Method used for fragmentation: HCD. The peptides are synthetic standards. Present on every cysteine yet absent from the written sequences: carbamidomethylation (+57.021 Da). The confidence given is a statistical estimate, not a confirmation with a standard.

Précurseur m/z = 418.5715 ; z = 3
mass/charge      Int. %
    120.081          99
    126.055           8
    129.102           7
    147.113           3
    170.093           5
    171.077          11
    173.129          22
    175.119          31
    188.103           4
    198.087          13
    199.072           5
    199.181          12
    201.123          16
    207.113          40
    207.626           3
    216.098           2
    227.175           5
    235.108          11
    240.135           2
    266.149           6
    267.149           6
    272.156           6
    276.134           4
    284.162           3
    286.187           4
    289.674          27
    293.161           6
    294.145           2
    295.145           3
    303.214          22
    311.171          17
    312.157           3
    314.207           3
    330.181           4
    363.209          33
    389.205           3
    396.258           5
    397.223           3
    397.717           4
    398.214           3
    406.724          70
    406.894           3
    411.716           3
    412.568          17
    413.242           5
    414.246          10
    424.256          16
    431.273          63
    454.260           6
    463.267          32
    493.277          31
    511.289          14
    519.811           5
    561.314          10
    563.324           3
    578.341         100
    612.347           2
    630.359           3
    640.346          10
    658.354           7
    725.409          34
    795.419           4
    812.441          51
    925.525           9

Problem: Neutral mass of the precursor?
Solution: 1252.693 Da, where the mass equals 3 times (m/z − 1.00728).

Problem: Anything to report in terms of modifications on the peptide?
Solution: No, none to report.

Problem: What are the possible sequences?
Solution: QSLLSFFQKR [near certain, 99%]

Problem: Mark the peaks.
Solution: 120.081 = imm F; 173.129 = SL-CO internal; 175.119 = y1; 188.103 = a2; 198.087 = b2-H2O; 199.072 = b2-NH3; 199.181 = LL-CO internal; 201.123 = SL internal; 207.113 = SF-CO internal; 207.626 = y3-NH3(2+); 216.098 = b2; 227.175 = LL internal; 235.108 = SF internal; 267.149 = FF-CO internal; 276.134 = FQ internal; 286.187 = y2-NH3; 289.674 = y4(2+); 295.145 = FF internal; 303.214 = y2; 311.171 = b3-H2O; 312.157 = b3-NH3; 314.207 = SLL internal; 363.209 = y5(2+); 397.717 = y6-H2O(2+); 398.214 = y6-NH3(2+); 406.724 = y6(2+); 412.568 = p-H2O(3+); 414.246 = y3-NH3; 424.256 = b4-H2O; 431.273 = y3; 454.260 = y7-H2O(2+); 463.267 = y7(2+); 511.289 = b5-H2O; 519.811 = y8(2+); 561.314 = y4-NH3; 563.324 = y9(2+); 578.341 = y4; 658.354 = b6-H2O; 725.409 = y5; 795.419 = y6-NH3; 812.441 = y6; 925.525 = y7

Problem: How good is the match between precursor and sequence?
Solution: theoretical_mz=418.5715; error=-0.1 ppm.